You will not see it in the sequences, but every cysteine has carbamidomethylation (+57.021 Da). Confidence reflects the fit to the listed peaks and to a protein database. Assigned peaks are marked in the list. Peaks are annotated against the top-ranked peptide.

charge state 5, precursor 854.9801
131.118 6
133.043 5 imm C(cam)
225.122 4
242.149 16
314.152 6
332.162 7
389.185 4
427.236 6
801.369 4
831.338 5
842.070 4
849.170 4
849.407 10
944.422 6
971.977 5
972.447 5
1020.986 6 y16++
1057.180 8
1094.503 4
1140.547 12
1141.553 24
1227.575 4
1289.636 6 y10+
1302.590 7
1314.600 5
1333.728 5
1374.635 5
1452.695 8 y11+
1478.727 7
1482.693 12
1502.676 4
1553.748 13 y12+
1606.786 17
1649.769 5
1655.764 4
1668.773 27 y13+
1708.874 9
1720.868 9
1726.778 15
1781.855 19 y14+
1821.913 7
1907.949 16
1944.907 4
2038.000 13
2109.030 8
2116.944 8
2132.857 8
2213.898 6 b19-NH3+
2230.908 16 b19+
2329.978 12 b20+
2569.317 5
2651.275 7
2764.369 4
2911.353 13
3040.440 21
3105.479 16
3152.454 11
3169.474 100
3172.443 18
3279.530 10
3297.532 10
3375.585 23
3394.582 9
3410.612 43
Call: AKS(+79.97)PQPPVEEEDEHFDDTVVCLDTYNCDLHFKISR
Probability correct: 0.30
Could also be: AKSPQPPVEEEDEHFDDT(+79.97)VVCLDTYNCDLHFKISR, 0.05
Too few site-determining ions to place the modification firmly.

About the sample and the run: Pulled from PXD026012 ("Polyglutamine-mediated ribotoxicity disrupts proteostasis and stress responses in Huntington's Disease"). Species in the dataset: Homo sapiens and Mus musculus. Sample details: method: HCD, Orbitrap MS/MS peak list (MaxQuant). Cleavage enzyme: trypsin. Fragment m/z values are singly charged equivalents where a charge could be assigned, and as recorded otherwise.